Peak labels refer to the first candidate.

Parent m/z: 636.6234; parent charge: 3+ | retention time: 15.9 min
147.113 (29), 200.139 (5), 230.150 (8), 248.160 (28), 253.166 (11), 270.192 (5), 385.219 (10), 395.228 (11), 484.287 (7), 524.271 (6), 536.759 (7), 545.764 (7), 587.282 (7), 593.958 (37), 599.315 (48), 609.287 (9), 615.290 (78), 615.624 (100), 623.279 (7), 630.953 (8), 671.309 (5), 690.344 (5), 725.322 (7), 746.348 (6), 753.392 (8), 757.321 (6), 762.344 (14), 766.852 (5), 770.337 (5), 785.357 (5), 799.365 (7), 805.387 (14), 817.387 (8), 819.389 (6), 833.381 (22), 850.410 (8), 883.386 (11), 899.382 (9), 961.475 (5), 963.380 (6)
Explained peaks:
ion	m/z
y(1)+	147.113
y(2)+	248.160
y(5)+	671.309
b(2)+	270.192
b(3)+	385.219
b(4)+	484.287
b(5)+	599.315
b(6)+	762.344
b(7)+	833.381
b(8)+	961.475
b(9)++	545.764
y(2)-H2O+	230.150
y(7)-CH4SO+	883.386
b(2)-NH3+	253.166
b(9)-H2O++	536.759
a(7)+	805.387
p-CH4SO+++	615.290
p-NH3+++	630.953
p-CH4SO+++ iso1	615.624
Candidate: IRDVDM[Dioxidation]AKEM[Oxidation]MEYTK
Est. probability: 85%
Competing matches: IRDVDM[Dioxidation]AKEMM[Oxidation]EYTK (prob. 5%)
Positional isomers that this scan does not fully resolve.
Modified residues: dioxidation on M6 and oxidation on M10
Molecular formula: C78H130N20O29S3
Calculated monoisotopic mass: 1906.8475 Da
Bonds covered: 11 of 14
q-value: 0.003
Protein match: Flagellin (fla, L7VMT1)
Location: 373-387
Organism: Thermoclostridium stercorarium
Observed mass: 1906.848 Da
Order not fixed by the main ion series: I1-R2, M11-Y13

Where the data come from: Experimental condition: organism: SEM1b microbial consortium (Ruminiclostridium thermocellum, Coprothermobacter proteolyticus, Methanothermobacter thermautotrophicus and others); material: cells from culture; medium: spruce cellulose medium; time: 23 h. Protease for the digest: trypsin. Spectra were recorded on Q Exactive using HCD fragmentation.